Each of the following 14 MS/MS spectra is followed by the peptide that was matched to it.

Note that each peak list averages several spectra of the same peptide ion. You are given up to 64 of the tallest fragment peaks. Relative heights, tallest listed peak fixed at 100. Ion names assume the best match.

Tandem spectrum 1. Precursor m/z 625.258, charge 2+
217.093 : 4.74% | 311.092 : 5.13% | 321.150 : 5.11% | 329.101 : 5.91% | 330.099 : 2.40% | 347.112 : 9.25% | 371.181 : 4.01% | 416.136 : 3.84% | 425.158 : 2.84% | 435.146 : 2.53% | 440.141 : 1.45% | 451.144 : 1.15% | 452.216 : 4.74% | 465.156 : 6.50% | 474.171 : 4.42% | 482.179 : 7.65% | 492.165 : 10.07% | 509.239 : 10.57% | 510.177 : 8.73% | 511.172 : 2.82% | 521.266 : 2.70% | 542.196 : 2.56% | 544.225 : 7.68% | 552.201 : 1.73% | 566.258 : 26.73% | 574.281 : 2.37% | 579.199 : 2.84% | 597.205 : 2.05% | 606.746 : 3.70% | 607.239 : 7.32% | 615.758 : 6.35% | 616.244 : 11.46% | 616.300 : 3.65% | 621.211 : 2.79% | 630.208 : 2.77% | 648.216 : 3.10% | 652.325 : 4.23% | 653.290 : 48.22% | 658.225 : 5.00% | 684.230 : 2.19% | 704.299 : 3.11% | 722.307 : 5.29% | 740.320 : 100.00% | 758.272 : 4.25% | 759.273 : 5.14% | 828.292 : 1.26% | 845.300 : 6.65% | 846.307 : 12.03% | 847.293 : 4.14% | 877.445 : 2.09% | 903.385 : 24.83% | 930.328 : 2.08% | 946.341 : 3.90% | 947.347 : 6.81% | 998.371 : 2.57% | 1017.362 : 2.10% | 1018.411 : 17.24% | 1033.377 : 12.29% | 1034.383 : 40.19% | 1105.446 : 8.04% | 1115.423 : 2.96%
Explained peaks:
- y4, 452.216
- y5 +G, 509.239
- y6 +G, 566.258
- y7 +S, 653.290
- y8 +S, 740.320
- y9 +Y, 903.385
- y10 +D, 1018.411
- y11 +S, 1105.446
- b4, 347.112
- b5 +Y, 510.177
- b6 +S, 597.205
- b7 +S, 684.230
- y2-NH3, 321.150
- y8-H2O, 722.307
- y11-H2O++, 544.225
- b4-H2O, 329.101
- b5-H2O, 492.165
- b6-H2O, 579.199
- a5, 482.179
- parent-H2O++, 616.244
- b4-H2O M+1, 330.099
- b5 M+1, 511.172
Candidates, best first: {"GSSDYSSGGGGYR": "confident"}
Residues whose order the peaks leave open: G1-S2, G10-R13

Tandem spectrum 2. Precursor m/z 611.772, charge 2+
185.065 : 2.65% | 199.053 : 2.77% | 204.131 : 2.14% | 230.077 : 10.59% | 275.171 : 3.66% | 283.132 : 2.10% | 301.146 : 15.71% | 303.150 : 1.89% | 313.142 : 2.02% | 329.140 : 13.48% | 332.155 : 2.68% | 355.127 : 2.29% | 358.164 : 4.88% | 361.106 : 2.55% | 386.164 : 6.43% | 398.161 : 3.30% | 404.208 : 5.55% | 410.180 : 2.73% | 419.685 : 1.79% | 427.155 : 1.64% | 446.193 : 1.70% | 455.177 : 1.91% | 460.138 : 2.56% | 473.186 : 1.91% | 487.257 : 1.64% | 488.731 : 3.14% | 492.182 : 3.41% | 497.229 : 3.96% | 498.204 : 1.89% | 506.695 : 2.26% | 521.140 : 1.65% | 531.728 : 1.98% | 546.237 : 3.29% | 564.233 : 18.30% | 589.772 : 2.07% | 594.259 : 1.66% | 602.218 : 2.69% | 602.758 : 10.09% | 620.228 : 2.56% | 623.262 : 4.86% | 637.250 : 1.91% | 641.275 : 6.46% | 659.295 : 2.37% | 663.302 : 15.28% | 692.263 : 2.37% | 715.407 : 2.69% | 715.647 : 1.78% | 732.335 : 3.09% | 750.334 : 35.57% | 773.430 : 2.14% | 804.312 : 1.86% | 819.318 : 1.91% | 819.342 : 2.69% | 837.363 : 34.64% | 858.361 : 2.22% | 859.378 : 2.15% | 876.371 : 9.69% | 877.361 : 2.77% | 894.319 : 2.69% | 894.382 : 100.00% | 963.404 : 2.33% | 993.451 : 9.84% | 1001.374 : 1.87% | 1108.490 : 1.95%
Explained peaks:
- y2 +GK, 204.131
- y3 +A, 275.171
- y4 +E, 404.208
- y5 +C(cam), 564.233
- y6 +V, 663.302
- y6++, 332.155
- y7 +S, 750.334
- y8 +S, 837.363
- y9 +G, 894.382
- y10 +V, 993.451
- y10++, 497.229
- y11 +D, 1108.490
- b3 +GGD, 230.077
- b4 +V, 329.140
- b5 +G, 386.164
- b6 +S, 473.186
- b8 +SV, 659.295
- b9 +C(cam), 819.318
- y7-H2O, 732.335
- y8-H2O, 819.342
- y8-H2O++, 410.180
- y9-H2O, 876.371
- y9-NH3, 877.361
- b6-H2O, 455.177
- b8-H2O, 641.275
- b11-H2O, 1001.374
- a4, 301.146
- a5, 358.164
- parent-H2O++, 602.758
- int(C(cam)EA), 361.106
Candidates, best first: {"GGDVGSSVC(cam)EAGK": "confident"}
Residues whose order the peaks leave open: G12-K13

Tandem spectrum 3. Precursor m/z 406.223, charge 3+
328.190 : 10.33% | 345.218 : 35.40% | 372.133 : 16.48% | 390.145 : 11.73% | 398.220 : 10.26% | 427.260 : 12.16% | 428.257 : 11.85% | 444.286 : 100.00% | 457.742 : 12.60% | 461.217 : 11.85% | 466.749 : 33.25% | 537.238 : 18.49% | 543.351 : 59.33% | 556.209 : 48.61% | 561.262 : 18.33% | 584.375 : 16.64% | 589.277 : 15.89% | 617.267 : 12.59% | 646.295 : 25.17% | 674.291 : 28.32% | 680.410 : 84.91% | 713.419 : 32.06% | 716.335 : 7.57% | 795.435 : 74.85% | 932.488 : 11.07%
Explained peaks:
- y3 +GLR, 345.218
- y4 +V, 444.286
- y5 +V, 543.351
- y6 +H, 680.410
- y7 +D, 795.435
- y7++, 398.220
- y8 +H, 932.488
- y8++, 466.749
- b6, 537.238
- b7 +H, 674.291
- y3-NH3, 328.190
- y4-NH3, 427.260
- y8-H2O++, 457.742
- a7, 646.295
- int(HDH), 390.145
Candidates, best first: {"GGAVHDHVVGLR": "confident"}
Residues whose order the peaks leave open: G1-V4, G10-R12

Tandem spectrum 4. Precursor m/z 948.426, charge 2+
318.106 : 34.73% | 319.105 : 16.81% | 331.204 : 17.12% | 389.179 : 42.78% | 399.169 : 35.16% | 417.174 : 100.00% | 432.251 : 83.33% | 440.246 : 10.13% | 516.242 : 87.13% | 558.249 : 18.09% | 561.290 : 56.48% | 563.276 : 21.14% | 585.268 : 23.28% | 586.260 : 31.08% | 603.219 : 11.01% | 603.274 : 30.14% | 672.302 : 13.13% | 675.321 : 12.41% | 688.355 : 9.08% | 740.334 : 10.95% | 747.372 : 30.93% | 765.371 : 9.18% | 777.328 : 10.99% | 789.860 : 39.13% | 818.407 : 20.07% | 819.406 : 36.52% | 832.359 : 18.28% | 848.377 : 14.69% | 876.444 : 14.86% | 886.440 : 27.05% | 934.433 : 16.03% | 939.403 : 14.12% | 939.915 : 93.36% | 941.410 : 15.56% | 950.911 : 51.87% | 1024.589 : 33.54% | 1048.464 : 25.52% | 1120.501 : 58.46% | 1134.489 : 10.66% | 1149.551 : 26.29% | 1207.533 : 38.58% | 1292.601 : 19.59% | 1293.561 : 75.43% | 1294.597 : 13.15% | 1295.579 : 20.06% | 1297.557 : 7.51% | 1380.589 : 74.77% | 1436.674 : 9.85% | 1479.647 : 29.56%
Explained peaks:
- y3 +VGR, 331.204
- y4 +T, 432.251
- y5 +E, 561.290
- y6 +W, 747.372
- y7 +A, 818.407
- y9 +DD, 1048.464
- y12 +SSA, 1293.561
- y13 +S, 1380.589
- y14 +V, 1479.647
- y14++, 740.334
- y15++ +V, 789.860
- b3 +EGM, 318.106
- b4 +V, 417.174
- b5 +V, 516.242
- b6 +S, 603.274
- b8 +SS, 777.328
- b9 +A, 848.377
- b4-H2O, 399.169
- b6-H2O, 585.268
- b7-H2O, 672.302
- a4, 389.179
- parent-H2O++, 939.403
- parent-NH3++, 939.915
- b3 M+1, 319.105
Candidates, best first: {"EGMVVSSSADDAWETVGR": "confident"}
Residues whose order the peaks leave open: E1-M3, V16-R18

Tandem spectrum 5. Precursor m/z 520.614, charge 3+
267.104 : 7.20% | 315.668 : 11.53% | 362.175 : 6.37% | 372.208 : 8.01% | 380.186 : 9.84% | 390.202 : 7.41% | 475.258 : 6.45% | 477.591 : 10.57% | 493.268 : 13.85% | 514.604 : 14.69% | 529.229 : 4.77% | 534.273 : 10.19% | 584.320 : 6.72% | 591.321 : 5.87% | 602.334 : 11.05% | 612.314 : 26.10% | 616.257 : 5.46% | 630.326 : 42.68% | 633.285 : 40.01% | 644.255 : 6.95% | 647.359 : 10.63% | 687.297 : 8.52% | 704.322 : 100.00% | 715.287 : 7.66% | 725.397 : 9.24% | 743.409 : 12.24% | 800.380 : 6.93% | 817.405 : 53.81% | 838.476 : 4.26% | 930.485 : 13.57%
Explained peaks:
- y3 +QSR, 390.202
- y5 +NE, 633.285
- y6 +A, 704.322
- y7 +L, 817.405
- y8 +L, 930.485
- y9++ +H, 534.273
- y11++ +II, 647.359
- y12+++ +H, 477.591
- b2 +EH, 267.104
- b3 +I, 380.186
- b4 +I, 493.268
- b5 +H, 630.326
- b5++, 315.668
- b6 +L, 743.409
- b6++, 372.208
- y5-NH3, 616.257
- y6-NH3, 687.297
- y7-NH3, 800.380
- b3-H2O, 362.175
- b4-H2O, 475.258
- b5-H2O, 612.314
- b6-H2O, 725.397
- b7-H2O, 838.476
- a5, 602.334
- parent-H2O+++, 514.604
Candidates, best first: {"EHIIHLLANEQSR": "confident"}
Residues whose order the peaks leave open: N9-E10, Q11-R13

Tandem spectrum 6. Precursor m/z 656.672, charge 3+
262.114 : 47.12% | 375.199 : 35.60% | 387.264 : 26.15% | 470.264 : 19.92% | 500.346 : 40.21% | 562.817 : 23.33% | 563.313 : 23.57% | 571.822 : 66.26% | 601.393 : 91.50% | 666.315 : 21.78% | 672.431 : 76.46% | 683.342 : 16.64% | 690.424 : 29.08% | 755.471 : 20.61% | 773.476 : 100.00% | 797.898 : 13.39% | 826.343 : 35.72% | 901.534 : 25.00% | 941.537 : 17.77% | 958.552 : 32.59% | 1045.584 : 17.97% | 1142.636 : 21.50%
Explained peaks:
- y3 +VLR, 387.264
- y4 +I, 500.346
- y5 +T, 601.393
- y6 +A, 672.431
- y7 +T, 773.476
- y8 +Q, 901.534
- y9 +G, 958.552
- y10 +S, 1045.584
- y11 +P, 1142.636
- y11++, 571.822
- b2 +FN, 262.114
- b3 +I, 375.199
- b6 +FSG, 666.315
- b7 +C(cam), 826.343
- y7-H2O, 755.471
- y11-H2O++, 562.817
- y11-NH3++, 563.313
Candidates, best first: {"FNIFSGC(cam)PSGQTATIVLR": "confident"}
Residues whose order the peaks leave open: F1-N2, F4-G6, V16-R18

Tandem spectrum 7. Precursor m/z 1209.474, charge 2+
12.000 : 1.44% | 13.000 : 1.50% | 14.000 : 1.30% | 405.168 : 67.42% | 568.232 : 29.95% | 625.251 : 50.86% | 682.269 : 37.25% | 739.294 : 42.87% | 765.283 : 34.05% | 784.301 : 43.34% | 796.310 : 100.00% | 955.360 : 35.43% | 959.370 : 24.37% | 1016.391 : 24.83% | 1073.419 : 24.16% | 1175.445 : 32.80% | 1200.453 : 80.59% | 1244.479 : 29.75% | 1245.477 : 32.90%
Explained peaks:
- y5, 405.168
- y6 +Y, 568.232
- y7 +G, 625.251
- y8 +G, 682.269
- y9 +G, 739.294
- y10 +G, 796.310
- y11 +Y, 959.370
- y12 +G, 1016.391
- y13 +G, 1073.419
- y16 +GGG, 1244.479
- b10-H2O, 765.283
- parent-H2O++, 1200.453
- y16 M+1, 1245.477
Candidates, best first: {"GGGGYGGGGYGGGGYGGGGGYGGGGYGGGSQ": "fairly confident"}
Residues whose order the peaks leave open: G1-Y15, G27-Q31

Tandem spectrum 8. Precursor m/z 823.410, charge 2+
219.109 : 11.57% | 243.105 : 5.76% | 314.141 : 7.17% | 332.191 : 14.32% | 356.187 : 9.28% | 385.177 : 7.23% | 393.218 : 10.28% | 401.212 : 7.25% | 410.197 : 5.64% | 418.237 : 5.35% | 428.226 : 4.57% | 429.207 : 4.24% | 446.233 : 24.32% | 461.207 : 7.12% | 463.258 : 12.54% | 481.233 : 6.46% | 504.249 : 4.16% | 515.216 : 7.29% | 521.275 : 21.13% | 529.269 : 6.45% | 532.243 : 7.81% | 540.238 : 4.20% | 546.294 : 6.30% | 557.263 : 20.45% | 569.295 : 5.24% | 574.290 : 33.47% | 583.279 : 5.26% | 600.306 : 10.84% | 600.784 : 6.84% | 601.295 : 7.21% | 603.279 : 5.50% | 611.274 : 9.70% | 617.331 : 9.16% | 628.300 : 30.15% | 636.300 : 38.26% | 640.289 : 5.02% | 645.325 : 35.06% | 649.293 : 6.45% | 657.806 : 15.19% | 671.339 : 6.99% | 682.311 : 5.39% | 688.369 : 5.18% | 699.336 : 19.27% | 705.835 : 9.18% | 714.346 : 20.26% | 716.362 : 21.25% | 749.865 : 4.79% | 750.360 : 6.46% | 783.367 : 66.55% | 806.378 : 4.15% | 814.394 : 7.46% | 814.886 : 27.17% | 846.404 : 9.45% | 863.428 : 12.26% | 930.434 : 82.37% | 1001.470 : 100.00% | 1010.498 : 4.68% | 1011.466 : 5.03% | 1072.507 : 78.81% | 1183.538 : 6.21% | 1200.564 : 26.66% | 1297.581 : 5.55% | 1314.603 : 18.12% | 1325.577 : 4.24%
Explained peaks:
- y3 +FAR, 393.218
- y4 +Q, 521.275
- y5 +D, 636.300
- y6 +F, 783.367
- y7 +F, 930.434
- y8 +A, 1001.470
- y9 +A, 1072.507
- y10 +Q, 1200.564
- y10++, 600.784
- y11 +N, 1314.603
- y11++, 657.806
- y12++ +L, 714.346
- y13++ +A, 749.865
- b2 +FA, 219.109
- b3 +L, 332.191
- b4 +N, 446.233
- b5 +Q, 574.290
- b6 +A, 645.325
- b7 +A, 716.362
- b8 +F, 863.428
- b9 +F, 1010.498
- y4-NH3, 504.249
- y10-NH3, 1183.538
- y11-NH3, 1297.581
- y11-NH3++, 649.293
- y12-NH3++, 705.835
- b4-H2O, 428.226
- b4-NH3, 429.207
- b5-NH3, 557.263
- b6-NH3, 628.300
- b7-NH3, 699.336
- b8-NH3, 846.404
- a4, 418.237
- a5, 546.294
- a6, 617.331
- a7, 688.369
- parent-H2O++, 814.394
- parent-NH3++, 814.886
- int(NQ), 243.105
- int(NQA), 314.141
- int(LNQ), 356.187
- int(NQAA), 385.177
- y10++ M+1, 601.295
- y13++ M+1, 750.360
Candidates, best first: {"FALNQAAFFDQFAR": "confident"}
Residues whose order the peaks leave open: F12-R14

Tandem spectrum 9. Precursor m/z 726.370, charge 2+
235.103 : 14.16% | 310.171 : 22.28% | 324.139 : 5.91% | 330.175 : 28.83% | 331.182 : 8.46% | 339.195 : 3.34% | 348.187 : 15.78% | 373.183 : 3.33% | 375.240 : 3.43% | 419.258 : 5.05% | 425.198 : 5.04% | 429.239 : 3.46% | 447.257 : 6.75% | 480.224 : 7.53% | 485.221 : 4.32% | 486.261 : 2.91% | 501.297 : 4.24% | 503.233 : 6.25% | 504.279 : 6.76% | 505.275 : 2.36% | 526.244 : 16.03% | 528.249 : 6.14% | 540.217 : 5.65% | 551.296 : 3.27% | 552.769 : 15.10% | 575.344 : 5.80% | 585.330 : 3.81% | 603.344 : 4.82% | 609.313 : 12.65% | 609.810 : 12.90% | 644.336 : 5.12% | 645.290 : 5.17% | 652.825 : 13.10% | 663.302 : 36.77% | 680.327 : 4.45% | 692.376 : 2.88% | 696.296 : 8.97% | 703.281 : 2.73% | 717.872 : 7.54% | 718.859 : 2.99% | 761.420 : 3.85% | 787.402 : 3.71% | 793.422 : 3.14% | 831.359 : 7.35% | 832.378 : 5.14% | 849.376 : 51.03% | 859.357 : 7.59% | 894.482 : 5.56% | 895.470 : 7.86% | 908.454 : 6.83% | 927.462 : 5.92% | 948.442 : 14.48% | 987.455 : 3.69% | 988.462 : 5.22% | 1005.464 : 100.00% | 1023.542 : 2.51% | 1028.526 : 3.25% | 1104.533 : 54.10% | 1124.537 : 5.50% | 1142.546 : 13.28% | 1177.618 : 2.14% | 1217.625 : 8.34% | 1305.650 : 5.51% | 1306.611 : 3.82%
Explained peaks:
- y2 +YK, 310.171
- y3 +D, 425.198
- y4 +T, 526.244
- y5 +H, 663.302
- y6 +W, 849.376
- y7 +V, 948.442
- y8 +G, 1005.464
- y8++, 503.233
- y9 +V, 1104.533
- y9++, 552.769
- y10 +I, 1217.625
- y10++, 609.313
- y11++ +S, 652.825
- b2 +FS, 235.103
- b3 +I, 348.187
- b4 +V, 447.257
- b5 +G, 504.279
- b6 +V, 603.344
- b10, 1142.546
- y5-H2O, 645.290
- y6-H2O, 831.359
- y8-H2O, 987.455
- b3-H2O, 330.175
- b4-H2O, 429.239
- b5-H2O, 486.261
- b6-H2O, 585.330
- b8-H2O, 908.454
- b10-H2O, 1124.537
- a4, 419.258
- a6, 575.344
- int(WH), 324.139
- int(GVWH), 480.224
- int(WHTD), 540.217
- b3-H2O M+1, 331.182
- b5 M+1, 505.275
- y10++ M+1, 609.810
Candidates, best first: {"FSIVGVWHTDYK": "confident"}
Residues whose order the peaks leave open: Y11-K12

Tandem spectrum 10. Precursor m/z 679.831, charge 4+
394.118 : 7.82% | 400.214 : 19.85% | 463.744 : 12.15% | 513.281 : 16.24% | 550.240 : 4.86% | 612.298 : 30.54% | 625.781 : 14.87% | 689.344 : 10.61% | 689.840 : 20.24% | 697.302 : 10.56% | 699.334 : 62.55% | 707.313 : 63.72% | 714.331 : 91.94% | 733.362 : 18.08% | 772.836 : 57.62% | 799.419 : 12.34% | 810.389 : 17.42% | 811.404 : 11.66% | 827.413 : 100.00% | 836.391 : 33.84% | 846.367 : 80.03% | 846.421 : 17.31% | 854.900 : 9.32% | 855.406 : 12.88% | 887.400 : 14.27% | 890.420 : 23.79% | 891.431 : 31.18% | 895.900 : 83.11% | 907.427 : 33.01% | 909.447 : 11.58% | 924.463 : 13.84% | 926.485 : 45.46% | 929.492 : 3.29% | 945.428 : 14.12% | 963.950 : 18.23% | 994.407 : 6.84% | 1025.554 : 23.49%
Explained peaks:
- y5, 612.298
- y6 +S, 699.334
- y7 +H, 836.391
- y8 +A, 907.427
- y11++ +DDI, 625.781
- y12++ +Y, 707.313
- y13++ +M, 772.836
- y14++ +F, 846.367
- y15++ +V, 895.900
- y16++ +V, 945.428
- b7, 714.331
- b8 +I, 827.413
- b9 +V, 926.485
- b9++, 463.744
- b10 +V, 1025.554
- b10++, 513.281
- b7-NH3, 697.302
- b8-NH3, 810.389
- b9-NH3, 909.447
- a8, 799.419
- int(YDD), 394.118
- b8-NH3 M+1, 811.404
Candidates, best first: {"GGLKDENIVVFMYDDIAHSPENPR": "fairly confident"}
Residues whose order the peaks leave open: G1-N7, D14-I16, P20-R24

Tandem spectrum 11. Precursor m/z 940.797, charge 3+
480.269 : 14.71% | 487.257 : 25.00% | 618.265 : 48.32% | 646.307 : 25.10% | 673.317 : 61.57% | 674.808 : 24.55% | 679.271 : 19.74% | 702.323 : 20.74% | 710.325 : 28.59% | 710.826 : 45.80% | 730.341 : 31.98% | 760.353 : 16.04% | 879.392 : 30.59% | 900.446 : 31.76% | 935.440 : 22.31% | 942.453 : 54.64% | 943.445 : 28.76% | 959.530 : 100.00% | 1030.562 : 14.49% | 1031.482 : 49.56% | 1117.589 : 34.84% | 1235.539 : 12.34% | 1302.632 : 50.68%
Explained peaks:
- y4, 487.257
- y6 +AD, 673.317
- y8 +NL, 900.446
- y9 +M, 1031.482
- y12 +GTL, 1302.632
- b6, 679.271
- b8 +TV, 879.392
- b11 +NNQ, 1235.539
Candidates, best first: {"FGNTQMTVNNQIAVGTLMNLADNPTR": "fairly confident"}
Residues whose order the peaks leave open: F1-M6, T7-V8, N9-Q11, I12-V14, G15-L17, N19-L20, A21-D22, N23-R26

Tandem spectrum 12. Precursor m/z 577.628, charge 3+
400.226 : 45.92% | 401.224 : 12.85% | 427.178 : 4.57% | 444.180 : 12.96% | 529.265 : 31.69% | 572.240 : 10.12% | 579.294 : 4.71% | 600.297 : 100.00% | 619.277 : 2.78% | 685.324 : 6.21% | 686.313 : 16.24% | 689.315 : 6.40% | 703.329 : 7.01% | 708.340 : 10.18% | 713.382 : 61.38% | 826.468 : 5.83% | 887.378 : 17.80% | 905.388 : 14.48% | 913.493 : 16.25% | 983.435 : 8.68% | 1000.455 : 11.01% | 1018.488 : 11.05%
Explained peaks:
- y3 +PQR, 400.226
- y4 +E, 529.265
- y5 +A, 600.297
- y6 +I, 713.382
- y7 +L, 826.468
- y8 +S, 913.493
- b6, 703.329
- b8 +DS, 905.388
- b4-H2O, 444.180
- b5-H2O, 572.240
- b6-H2O, 685.324
- b6-NH3, 686.313
- b8-H2O, 887.378
- b9-H2O, 1000.455
- y3 M+1, 401.224
Candidates, best first: {"EANFQLDSLIAEPQR": "confident"}
Residues whose order the peaks leave open: E1-L6, P13-R15

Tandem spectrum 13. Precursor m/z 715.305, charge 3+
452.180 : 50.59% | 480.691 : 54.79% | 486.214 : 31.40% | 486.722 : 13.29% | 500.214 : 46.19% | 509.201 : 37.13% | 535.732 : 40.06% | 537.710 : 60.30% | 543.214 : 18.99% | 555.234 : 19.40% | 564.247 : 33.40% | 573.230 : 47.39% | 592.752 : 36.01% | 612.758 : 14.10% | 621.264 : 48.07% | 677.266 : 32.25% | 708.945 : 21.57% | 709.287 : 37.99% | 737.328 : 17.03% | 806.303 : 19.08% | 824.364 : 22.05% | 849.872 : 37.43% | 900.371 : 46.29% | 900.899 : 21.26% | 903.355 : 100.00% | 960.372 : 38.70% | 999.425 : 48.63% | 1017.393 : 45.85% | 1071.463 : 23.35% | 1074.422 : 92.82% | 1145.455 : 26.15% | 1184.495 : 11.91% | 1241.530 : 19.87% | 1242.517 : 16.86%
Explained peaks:
- y5, 677.266
- y6 +E, 806.303
- y7 +P, 903.355
- y7++, 452.180
- y8 +G, 960.372
- y8++, 480.691
- y9 +G, 1017.393
- y9++, 509.201
- y10 +G, 1074.422
- y10++, 537.710
- y11 +A, 1145.455
- y11++, 573.230
- y17++, 849.872
- b11, 999.425
- b11++, 500.214
- b12++ +A, 535.732
- b13++ +G, 564.247
- b14 +G, 1184.495
- b14++, 592.752
- b15 +G, 1241.530
- b15++, 621.264
- b13-H2O++, 555.234
- b15-NH3++, 612.758
- parent-H2O+++, 709.287
- b15 M+1, 1242.517
Candidates, best first: {"GGDDTGKGPDVAGGGPEDEEER": "fairly confident"}
Residues whose order the peaks leave open: G1-T5, G6-V11, D18-R22

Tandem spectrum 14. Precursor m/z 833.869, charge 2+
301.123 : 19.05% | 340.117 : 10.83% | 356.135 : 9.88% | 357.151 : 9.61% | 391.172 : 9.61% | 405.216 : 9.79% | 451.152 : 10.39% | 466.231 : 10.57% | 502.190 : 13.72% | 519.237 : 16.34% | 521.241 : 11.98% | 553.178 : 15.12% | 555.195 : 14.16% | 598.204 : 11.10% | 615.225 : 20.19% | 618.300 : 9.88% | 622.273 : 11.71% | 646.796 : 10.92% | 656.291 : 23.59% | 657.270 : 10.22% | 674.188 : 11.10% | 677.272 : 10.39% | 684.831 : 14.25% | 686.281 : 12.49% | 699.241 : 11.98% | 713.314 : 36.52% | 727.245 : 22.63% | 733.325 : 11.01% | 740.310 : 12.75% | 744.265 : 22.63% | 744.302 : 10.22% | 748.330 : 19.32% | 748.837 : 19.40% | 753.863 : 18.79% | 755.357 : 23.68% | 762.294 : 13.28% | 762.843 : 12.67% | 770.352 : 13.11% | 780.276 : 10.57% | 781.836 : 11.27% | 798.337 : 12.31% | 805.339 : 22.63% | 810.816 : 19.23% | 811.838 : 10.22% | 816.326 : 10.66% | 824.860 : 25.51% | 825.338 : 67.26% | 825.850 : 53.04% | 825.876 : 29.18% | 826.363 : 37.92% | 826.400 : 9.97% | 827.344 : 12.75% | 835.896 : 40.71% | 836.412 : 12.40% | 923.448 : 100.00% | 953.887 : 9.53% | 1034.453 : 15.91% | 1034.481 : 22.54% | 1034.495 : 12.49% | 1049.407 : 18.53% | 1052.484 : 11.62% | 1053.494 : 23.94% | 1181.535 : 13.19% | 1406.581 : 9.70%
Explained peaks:
- y3 +EDK, 391.172
- y4 +Q, 519.237
- y5 +V, 618.300
- y6 +H, 755.357
- y7 +A, 826.400
- y8 +P, 923.448
- y9 +E, 1052.484
- y10 +E, 1181.535
- y13++ +ANE, 748.330
- y14++ +N, 805.339
- b4, 357.151
- b6 +EE, 615.225
- b7 +E, 744.265
- b10 +PAH, 1049.407
- y4-NH3, 502.190
- y9-H2O, 1034.495
- y11-H2O++, 646.796
- y12-H2O, 1406.581
- b4-NH3, 340.117
- b6-NH3, 598.204
- b7-NH3, 727.245
- parent-H2O++, 824.860
- parent-NH3++, 825.338
- int(EEP), 356.135
- int(PAHV), 405.216
- y13++ M+1, 748.837
- parent-NH3++ M+1, 825.850
- parent-NH3++ M+2, 826.363
Candidates, best first: {"GNANEEEPAHVQEDK": "confident"}
Residues whose order the peaks leave open: A3-N4, E13-K15

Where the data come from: Derived from Zea mays. MS/MS fragmentation: CID.